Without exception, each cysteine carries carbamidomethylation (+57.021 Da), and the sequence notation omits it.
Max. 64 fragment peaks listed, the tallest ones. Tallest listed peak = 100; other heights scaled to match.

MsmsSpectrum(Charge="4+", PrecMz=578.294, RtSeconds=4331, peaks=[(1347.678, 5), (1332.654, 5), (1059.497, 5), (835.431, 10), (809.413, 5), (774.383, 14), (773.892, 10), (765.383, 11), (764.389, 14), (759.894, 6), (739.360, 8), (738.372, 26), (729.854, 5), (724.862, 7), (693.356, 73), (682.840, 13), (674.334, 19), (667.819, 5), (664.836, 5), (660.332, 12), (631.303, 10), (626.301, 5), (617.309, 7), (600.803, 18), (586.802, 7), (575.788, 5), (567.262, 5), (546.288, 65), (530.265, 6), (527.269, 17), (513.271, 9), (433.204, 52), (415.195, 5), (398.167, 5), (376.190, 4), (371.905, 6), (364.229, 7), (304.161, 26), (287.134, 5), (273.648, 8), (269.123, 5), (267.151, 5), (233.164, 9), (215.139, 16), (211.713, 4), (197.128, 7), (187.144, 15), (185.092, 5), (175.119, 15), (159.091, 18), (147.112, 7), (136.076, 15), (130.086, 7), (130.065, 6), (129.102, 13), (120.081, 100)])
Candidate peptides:
* ITTTKQQDHFFQAAFLEER	0.99
Formula: C104H156N28O32
Intensity explained: 66%
Peak assignments: 120.081 = immonium F; 175.119 = y1+; 187.144 = a2+; 197.128 = b2-H2O+; 215.139 = b2+; 273.648 = y4++; 287.134 = y2-NH3+; 304.161 = y2+; 415.195 = y3-H2O+; 433.204 = y3+; 527.269 = b9++; 546.288 = y4+; 600.803 = b10++; 674.334 = b11++; 693.356 = y5+; 729.854 = b12-NH3++; 738.372 = b12++; 764.389 = y6+; 773.892 = b13++; 809.413 = b14++; 835.431 = y7+; 1347.678 = b11+

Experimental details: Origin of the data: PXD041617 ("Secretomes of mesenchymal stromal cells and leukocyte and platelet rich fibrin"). Sample species: Homo sapiens. Experimental condition: material: L-PRF conditioned medium; extract: conditioned medium, 3 kDa ultrafiltration. Protein digestion was performed with trypsin. Fragmentation: HCD; instrument: LTQ Orbitrap Elite.